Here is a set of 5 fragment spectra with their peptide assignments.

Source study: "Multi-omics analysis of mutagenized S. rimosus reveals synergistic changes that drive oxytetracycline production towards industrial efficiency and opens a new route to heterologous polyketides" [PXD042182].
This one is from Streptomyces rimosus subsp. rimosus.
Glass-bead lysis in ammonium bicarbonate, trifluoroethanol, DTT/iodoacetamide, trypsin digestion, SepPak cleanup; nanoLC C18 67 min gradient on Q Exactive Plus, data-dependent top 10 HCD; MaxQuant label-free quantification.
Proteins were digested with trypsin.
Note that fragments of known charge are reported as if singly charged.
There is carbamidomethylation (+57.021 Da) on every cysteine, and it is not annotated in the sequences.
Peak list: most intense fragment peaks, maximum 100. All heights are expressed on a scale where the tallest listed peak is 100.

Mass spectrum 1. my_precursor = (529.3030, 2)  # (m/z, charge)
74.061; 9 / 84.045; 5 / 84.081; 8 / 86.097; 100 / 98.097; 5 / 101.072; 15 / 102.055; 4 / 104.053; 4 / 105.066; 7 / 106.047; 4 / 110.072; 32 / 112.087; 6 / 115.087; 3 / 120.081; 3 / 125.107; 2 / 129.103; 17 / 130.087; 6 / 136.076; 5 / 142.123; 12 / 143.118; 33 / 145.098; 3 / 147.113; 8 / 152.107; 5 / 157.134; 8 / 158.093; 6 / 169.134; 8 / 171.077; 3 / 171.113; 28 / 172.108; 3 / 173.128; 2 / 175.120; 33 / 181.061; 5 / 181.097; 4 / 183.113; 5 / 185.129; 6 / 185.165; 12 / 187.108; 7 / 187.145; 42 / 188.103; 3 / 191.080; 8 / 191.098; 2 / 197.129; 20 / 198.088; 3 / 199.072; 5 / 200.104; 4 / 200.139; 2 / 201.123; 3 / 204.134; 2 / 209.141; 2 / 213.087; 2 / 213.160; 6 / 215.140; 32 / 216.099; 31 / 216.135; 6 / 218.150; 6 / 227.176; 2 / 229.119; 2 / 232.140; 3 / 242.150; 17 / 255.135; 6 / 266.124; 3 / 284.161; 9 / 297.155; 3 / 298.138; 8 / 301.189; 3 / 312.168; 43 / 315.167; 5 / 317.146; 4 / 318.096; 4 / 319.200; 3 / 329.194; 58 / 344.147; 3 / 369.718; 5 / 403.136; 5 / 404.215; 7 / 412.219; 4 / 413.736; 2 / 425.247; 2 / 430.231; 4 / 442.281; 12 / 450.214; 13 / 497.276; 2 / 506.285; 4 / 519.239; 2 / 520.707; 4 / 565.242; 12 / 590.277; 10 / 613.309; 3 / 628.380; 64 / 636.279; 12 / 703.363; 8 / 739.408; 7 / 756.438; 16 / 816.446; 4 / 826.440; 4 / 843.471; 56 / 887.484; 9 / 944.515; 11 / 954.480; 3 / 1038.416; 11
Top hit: LTSQVSLPGR [99%]
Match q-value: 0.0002
Residues the ladder does not order: V5-S6
Interpreted peaks:
74.061  imm. T
84.045  imm. Q-NH3
86.097  imm. L/I
101.072  imm. Q
112.087  imm. R-NH3
158.093  y1-NH3
173.128  internal SL-CO
175.120  y1
183.113  internal SL-H2O
187.108  internal VS
187.145  a2
188.103  internal SQ-CO
197.129  b2-H2O
198.088  internal SQ-H2O
201.123  internal SL
215.140  b2
216.099  internal SQ
232.140  y2
284.161  b3-H2O
297.155  internal SQV-H2O
312.168  y3-NH3
315.167  internal SQV
317.146  internal TSQ
329.194  y3
369.718  y7-H2O 2+
412.219  b4-H2O
430.231  b4
442.281  y4
628.380  y6
739.408  y7-NH3
756.438  y7
826.440  y8-NH3
843.471  y8
944.515  y9

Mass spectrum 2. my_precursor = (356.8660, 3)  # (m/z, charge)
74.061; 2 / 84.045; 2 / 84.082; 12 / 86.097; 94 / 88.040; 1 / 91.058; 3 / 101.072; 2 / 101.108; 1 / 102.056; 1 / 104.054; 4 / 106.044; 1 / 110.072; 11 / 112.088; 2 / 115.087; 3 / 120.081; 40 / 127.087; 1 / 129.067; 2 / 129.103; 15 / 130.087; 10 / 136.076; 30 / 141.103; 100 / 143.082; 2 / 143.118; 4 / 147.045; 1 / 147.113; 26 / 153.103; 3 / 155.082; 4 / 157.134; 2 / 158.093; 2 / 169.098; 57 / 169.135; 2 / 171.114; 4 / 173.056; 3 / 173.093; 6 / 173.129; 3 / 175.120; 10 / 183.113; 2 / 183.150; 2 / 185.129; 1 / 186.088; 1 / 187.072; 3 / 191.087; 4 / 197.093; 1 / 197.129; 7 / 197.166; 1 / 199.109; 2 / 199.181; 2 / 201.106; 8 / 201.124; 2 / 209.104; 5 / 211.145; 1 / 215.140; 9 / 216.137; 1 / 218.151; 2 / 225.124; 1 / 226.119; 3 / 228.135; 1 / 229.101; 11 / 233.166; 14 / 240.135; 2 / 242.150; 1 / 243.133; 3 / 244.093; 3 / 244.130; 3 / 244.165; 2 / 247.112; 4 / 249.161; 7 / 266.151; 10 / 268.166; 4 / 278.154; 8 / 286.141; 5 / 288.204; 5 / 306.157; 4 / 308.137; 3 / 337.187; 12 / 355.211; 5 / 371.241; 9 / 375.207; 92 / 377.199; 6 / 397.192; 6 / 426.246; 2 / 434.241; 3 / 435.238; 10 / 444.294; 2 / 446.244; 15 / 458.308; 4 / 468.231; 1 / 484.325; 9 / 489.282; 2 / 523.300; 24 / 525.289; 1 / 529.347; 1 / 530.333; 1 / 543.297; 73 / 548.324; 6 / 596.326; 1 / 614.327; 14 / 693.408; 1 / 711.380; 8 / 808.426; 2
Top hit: FIDGLPAHAK [99%]
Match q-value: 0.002
Residues the ladder does not order: F1-I2, G4-L5
Interpreted peaks:
74.061  y1 2+
84.082  imm. K-NH3
86.097  imm. L/I
88.040  imm. D
101.108  imm. K
110.072  imm. H
120.081  imm. F
129.103  y1-H2O
130.087  y1-NH3
147.113  y1
201.124  y2-NH3
218.151  y2
233.166  a2
268.166  internal GLP
286.141  internal IDG
306.157  internal PAH
355.211  y3
426.246  y4
523.300  y5
693.408  y7
808.426  y8

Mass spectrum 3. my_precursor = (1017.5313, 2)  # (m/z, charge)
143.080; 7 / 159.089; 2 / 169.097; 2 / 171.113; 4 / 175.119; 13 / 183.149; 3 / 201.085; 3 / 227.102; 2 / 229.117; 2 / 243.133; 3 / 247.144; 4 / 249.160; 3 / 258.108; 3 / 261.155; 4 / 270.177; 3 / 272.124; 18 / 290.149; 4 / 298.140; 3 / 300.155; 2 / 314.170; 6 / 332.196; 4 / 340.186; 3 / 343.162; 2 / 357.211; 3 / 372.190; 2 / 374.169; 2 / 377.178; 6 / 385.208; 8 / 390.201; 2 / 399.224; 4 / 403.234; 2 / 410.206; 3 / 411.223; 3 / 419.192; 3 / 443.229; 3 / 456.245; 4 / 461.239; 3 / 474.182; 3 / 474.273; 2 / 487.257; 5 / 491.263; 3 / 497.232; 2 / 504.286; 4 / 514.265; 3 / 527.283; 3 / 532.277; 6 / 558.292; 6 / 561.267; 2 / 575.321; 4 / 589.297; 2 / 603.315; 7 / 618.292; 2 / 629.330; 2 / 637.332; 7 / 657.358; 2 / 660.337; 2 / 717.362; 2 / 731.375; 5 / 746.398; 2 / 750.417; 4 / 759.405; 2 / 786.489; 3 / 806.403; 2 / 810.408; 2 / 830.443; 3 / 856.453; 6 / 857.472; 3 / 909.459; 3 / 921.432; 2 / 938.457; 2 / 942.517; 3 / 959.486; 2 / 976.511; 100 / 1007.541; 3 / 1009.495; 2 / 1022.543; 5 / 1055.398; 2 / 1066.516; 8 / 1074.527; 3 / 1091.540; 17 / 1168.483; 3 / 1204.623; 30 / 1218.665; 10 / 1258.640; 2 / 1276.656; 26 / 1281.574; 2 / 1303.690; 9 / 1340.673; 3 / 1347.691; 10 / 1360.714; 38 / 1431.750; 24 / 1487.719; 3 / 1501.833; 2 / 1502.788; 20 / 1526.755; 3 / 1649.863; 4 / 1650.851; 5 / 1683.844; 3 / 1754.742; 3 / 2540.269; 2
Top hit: AAELFAAGVLDPEIFISDR [99%]
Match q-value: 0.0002
Residues the ladder does not order: P12-E13, F15-I16
Interpreted peaks:
143.080  b2
175.119  y1
227.102  internal PE
229.117  internal LD
243.133  internal EL
272.124  b3
290.149  y2
314.170  internal AEL
332.196  internal LFA
340.186  internal PEI
357.211  a4
372.190  internal ELF-H2O
377.178  y3
385.208  b4
390.201  internal ELF
403.234  internal LFAA
461.239  internal AELF
487.257  internal PEIF
504.286  a5
514.265  b5-H2O
532.277  b5
575.321  a6
603.315  b6
637.332  y5
731.375  b8
750.417  y6
830.443  b9
959.486  y8-NH3
976.511  y8
1091.540  y9
1204.623  y10
1303.690  y11
1360.714  y12
1431.750  y13
1502.788  y14
1649.863  y15

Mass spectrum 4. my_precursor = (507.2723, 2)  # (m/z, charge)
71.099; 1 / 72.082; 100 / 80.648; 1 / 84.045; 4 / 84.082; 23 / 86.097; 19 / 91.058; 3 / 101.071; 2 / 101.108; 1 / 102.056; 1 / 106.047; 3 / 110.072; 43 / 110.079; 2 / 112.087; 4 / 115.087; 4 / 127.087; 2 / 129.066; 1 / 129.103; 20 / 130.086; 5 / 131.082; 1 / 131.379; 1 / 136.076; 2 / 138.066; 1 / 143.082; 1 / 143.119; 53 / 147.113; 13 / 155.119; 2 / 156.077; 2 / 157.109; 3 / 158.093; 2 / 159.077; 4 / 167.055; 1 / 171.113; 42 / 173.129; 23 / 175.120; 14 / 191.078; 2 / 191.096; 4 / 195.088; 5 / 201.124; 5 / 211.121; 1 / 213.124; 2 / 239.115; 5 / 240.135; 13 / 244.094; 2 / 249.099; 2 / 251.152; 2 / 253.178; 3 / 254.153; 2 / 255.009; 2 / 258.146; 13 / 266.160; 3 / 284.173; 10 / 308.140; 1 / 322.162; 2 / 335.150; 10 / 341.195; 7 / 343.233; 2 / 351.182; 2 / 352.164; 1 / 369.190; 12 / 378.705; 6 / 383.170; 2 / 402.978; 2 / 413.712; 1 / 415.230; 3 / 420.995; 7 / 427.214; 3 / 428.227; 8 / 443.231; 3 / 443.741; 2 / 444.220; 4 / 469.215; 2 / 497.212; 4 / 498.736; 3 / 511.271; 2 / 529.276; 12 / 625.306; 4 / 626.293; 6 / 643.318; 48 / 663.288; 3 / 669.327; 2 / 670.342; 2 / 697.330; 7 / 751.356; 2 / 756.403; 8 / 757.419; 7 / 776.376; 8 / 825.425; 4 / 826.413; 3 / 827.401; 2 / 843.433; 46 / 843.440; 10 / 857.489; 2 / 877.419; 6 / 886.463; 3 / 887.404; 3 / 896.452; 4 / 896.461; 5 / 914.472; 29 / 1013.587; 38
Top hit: VASINTSGHK [99%]
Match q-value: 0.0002
Residues the ladder does not order: none
Interpreted peaks:
72.082  imm. V
84.082  imm. K-NH3
86.097  imm. L/I
101.108  imm. K
110.072  imm. H
129.103  y1-H2O
130.086  y1-NH3
131.082  internal AS-CO
143.119  a2
147.113  y1
159.077  internal AS
171.113  b2
173.129  internal SI-CO
195.088  internal GH
201.124  internal SI
240.135  b3-H2O
258.146  b3
266.160  y2-H2O
284.173  y2
322.162  y6 2+
341.195  y3
378.705  y7 2+
383.170  internal TSGH
413.712  y8-NH3 2+
428.227  y4
529.276  y5
625.306  y6-H2O
626.293  y6-NH3
643.318  y6
756.403  y7
825.425  y8-H2O
826.413  y8-NH3
843.433  y8
896.461  y9-H2O
914.472  y9

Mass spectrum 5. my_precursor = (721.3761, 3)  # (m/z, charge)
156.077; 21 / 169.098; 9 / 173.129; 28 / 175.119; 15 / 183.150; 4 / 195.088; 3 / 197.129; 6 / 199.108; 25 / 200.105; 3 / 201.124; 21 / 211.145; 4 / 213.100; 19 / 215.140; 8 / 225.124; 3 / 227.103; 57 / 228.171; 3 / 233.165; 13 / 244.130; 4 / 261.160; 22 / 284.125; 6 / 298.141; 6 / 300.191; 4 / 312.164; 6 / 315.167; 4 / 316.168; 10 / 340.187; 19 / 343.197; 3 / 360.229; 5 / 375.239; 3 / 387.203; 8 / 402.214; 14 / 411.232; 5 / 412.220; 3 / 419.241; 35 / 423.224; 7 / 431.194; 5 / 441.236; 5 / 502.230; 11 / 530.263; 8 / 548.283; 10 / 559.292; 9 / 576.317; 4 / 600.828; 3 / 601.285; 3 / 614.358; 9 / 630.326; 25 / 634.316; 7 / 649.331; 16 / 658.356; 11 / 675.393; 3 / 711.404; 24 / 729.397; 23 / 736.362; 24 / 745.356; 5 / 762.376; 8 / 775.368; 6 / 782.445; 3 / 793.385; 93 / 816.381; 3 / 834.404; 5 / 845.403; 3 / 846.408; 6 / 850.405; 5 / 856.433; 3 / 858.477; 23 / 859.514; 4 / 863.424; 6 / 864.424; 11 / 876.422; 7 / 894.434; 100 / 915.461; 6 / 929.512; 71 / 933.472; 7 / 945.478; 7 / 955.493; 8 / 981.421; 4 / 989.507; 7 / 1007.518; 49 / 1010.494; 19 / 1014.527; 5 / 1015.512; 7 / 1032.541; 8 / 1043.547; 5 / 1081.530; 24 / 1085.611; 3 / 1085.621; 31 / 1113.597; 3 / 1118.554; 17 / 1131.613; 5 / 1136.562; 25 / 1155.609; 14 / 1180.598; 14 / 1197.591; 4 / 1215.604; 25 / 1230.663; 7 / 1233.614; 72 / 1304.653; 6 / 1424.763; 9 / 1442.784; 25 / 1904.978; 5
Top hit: TVVKDPAFAPELTGSTEPFR [99%]
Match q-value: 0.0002
Residues the ladder does not order: T1-V2, K4-A7, P18-F19
Interpreted peaks:
169.098  internal PA
173.129  a2
175.119  y1
197.129  internal LT-H2O
199.108  internal PE-CO
201.124  b2
215.140  internal LT
227.103  internal PE
228.171  internal VK
244.130  internal KD
284.125  internal DPA
298.141  internal APE
300.191  b3
316.168  y5-H2O 2+
340.187  internal PEL
343.197  internal VKD
387.203  internal PAFA
402.214  y3-NH3
412.220  internal KDPA
419.241  y3
431.194  internal DPAF
441.236  internal PELT
548.283  y4
649.331  y5
711.404  b7
736.362  y6
775.368  y7-H2O
793.385  y7
858.477  b8
876.422  y8-H2O
894.434  y8
929.512  b9
989.507  y9-H2O
1007.518  y9
1118.554  y10-H2O
1136.562  y10
1155.609  b11
1215.604  y11-H2O
1233.614  y11
1304.653  y12